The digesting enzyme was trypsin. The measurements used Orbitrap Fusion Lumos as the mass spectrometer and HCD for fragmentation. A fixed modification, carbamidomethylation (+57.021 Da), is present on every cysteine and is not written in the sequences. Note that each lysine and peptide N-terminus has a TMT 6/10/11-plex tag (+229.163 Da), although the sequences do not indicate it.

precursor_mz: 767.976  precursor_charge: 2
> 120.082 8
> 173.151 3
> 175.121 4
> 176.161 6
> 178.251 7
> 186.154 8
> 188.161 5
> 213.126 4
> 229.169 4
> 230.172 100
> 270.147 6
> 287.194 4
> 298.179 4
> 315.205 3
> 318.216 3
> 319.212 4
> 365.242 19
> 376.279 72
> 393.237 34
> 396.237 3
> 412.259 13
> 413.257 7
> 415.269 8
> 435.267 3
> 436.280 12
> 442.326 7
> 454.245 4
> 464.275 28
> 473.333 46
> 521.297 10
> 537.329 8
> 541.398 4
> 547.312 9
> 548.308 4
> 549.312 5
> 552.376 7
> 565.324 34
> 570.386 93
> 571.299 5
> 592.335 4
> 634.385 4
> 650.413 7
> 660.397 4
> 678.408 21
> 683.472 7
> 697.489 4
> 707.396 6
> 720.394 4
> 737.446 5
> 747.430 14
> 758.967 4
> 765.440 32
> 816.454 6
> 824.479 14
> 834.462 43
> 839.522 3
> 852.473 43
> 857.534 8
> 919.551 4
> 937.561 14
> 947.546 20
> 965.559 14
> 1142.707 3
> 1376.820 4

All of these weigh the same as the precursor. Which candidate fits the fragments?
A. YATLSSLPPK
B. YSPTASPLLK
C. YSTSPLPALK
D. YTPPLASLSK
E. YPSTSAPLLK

(A)

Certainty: 99%
Explained peaks: {"intact tag": 230.172, "int(SLP)": 298.179, "a1": 365.242, "y1": 376.279, "b1": 393.237, "a2": 436.280, "b2": 464.275, "y2": 473.333, "a3": 537.329, "b3-H2O": 547.312, "y3-H2O": 552.376, "b3": 565.324, "y3": 570.386, "a4": 650.413, "b4-H2O": 660.397, "b4": 678.408, "y4": 683.472, "a5": 737.446, "b5-H2O": 747.430, "parent-H2O++": 758.967, "b5": 765.440, "a6": 824.479, "b6-H2O": 834.462, "y6-H2O": 839.522, "b6": 852.473, "y6": 857.534, "a7": 937.561, "b7-H2O": 947.546, "b7": 965.559, "y9": 1142.707}